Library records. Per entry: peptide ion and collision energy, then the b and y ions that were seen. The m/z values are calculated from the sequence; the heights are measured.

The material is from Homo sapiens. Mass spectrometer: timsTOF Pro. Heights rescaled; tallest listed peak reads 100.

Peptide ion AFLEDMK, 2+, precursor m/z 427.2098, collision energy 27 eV
> 278.1533  55 <y2>
> 393.1802  94 <y3>
> 522.2228  78 <y4>
> 635.3069  100 <y5>
> 782.3753  46 <y6>

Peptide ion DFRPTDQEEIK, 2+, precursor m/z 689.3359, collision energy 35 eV
> 260.1969  89 <y2>
> 419.2037  100 <b3>
> 617.3042  28 <b5>
> 646.3406  26 <y5>
> 732.3311  50 <b6>
> 860.3897  50 <b7>
> 959.4680  59 <y8>
> 989.4323  55 <b8>
> 1118.4749  22 <b9>
> 1231.5590  59 <b10>

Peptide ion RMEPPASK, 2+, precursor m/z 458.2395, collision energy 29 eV
> 234.1448  50 <y2>
> 288.1489  49 <b2>
> 402.2347  29 <y4>
> 417.1915  100 <b3>
> 499.2875  21 <y5>
> 514.2442  32 <b4>
> 611.2970  20 <b5>
> 628.3301  30 <y6>
> 682.3341  60 <b6>
> 759.3705  18 <y7>
> 769.3661  41 <b7>

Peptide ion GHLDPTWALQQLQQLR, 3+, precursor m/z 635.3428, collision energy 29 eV
> 288.2030  78 <y2>
> 416.2616  43 <y3>
> 439.7114  100 <b8²⁺>
> 457.2643  82 <y7²⁺>
> 544.3202  43 <y4>
> 621.2991  84 <b6>
> 657.4042  39 <y5>
> 785.4628  46 <y6>
> 807.3784  58 <b7>
> 855.4703  35 <y14²⁺>
> 878.4155  70 <b8>
> 913.5214  65 <y7>
> 991.4996  51 <b9>
> 1026.6055  68 <y8>
> 1119.5582  76 <b10>

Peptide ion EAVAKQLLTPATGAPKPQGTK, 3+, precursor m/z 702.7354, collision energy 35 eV
> 528.2958  84 <y11²⁺>
> 627.3461  100 <b6>
> 683.8881  46 <y14²⁺>
> 740.4301  19 <b7>
> 883.4996  24 <y9>
> 1051.6146  36 <b10>
> 1366.7689  33 <y14>

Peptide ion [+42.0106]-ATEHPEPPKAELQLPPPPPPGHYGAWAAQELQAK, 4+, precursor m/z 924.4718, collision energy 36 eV
> 481.2041  38 <b4>
> 615.2935  60 <b11²⁺>
> 707.2995  6 <b6>
> 736.8677  46 <y13²⁺>
> 787.4308  23 <y7>
> 792.4069  64 <b14²⁺>
> 840.9332  52 <b15²⁺>
> 862.4312  55 <y16²⁺>
> 889.4596  25 <b16²⁺>
> 901.4050  54 <b8>
> 959.4839  36 <y18²⁺>
> 1008.0103  100 <y19²⁺>
> 1044.5472  17 <y9>
> 1056.5367  38 <y20²⁺>
> 1172.6058  41 <y11>
> 1494.7902  36 <y28²⁺>

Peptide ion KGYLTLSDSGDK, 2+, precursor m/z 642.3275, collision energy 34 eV
> 406.1932  82 <y4>
> 462.2711  100 <b4>
> 676.4028  86 <b6>
> 822.3840  61 <y8>
> 935.4680  71 <y9>
> 1137.5422  50 <b11>
> 1155.5529  30 <y11>